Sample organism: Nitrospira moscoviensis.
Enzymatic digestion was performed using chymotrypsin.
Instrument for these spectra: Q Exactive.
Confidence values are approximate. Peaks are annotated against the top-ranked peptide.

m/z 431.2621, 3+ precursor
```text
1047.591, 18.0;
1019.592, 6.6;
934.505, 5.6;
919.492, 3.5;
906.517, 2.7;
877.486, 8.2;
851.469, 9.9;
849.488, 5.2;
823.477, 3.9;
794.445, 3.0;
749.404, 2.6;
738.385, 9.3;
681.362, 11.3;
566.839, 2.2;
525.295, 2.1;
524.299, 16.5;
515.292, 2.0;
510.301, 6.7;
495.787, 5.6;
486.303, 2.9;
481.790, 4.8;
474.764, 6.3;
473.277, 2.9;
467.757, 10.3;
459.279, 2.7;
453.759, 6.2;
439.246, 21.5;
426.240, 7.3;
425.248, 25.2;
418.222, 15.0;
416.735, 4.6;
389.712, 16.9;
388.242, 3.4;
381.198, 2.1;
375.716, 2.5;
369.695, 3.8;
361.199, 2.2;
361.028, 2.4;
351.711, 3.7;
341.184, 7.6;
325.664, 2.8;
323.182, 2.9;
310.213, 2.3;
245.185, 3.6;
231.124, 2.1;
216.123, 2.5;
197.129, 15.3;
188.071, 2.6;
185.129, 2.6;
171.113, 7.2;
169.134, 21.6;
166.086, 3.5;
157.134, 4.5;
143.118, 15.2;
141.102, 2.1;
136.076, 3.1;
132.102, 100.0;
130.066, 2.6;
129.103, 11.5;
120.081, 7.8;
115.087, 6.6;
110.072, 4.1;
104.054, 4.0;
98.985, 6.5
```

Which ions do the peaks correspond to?
immonium M at 104.054; immonium H at 110.072; y1 at 132.102; int(LG-CO) at 143.118; int(PV-CO) at 169.134; int(LG) at 171.113; int(PV) at 197.129; y2 at 245.185; int(PVL) at 310.213; b6^2 at 341.184; b7-NH3^2 at 381.198; b7^2 at 389.712; b8^2 at 439.246; b9^2 at 495.787; b10-H2O^2 at 515.292; b10^2 at 524.299; b6 at 681.362; a8 at 849.488; b8 at 877.486; a10 at 1019.592; b10 at 1047.591

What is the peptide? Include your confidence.
- KHRAGMPVLGIL, probability 0.99

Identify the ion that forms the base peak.
Peak m/z 132.102 -> y1: the last residue (L), charge 1+.

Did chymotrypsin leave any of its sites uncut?
1 left uncut: after L9.

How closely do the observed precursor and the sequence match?
The calculated m/z equals 431.2604; accordingly, the error equals +3.9 ppm.

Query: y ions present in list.
y1 and y2.